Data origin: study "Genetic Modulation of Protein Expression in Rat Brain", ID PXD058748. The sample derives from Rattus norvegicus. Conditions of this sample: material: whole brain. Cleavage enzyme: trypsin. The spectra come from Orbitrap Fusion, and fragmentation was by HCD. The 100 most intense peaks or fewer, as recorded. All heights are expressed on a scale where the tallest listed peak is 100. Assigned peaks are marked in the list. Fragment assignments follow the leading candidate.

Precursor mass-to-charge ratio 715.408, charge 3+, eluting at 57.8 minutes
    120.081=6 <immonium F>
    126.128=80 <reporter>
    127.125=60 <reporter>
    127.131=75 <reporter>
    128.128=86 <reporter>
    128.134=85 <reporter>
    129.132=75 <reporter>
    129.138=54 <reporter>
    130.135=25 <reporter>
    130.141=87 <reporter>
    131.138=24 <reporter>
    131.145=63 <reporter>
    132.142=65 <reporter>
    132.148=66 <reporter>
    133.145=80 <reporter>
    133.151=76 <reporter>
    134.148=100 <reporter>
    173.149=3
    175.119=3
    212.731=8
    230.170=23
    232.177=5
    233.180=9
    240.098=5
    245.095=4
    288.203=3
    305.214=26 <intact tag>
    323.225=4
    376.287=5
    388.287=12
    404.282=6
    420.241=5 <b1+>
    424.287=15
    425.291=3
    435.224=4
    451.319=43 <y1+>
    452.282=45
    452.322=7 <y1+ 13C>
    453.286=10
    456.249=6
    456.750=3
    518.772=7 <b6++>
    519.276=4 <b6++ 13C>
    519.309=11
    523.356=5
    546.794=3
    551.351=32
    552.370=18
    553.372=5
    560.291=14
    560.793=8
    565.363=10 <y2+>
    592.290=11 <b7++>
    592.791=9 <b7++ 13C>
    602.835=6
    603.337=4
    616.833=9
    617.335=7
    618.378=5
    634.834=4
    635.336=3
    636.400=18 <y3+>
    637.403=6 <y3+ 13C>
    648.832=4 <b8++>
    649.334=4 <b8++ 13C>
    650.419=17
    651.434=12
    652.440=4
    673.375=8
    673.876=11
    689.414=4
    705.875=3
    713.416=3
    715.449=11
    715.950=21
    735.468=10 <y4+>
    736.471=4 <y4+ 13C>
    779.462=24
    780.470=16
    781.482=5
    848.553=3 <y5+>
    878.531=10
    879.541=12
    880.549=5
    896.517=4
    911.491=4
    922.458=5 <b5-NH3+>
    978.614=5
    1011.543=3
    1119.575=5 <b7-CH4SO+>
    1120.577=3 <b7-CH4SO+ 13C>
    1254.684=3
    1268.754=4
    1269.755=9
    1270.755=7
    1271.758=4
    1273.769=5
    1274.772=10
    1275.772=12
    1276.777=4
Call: [+304.2071]-DRESFPM[+15.9949]ILVANK[+304.2071] [near certain, 99%]
Modifications: a TMTpro tag on the N-terminus, oxidation on M7 and a TMTpro tag on K13; Elemental formula: C83[13C]14H160N20[15N]4O27S; Share of listed intensity explained: 70%; Cleavages seen: 8 of 12; Protein: Ras-related protein M-Ras (Mras, P97538); Position in protein: 115-127; Measured neutral mass: 2143.202 Da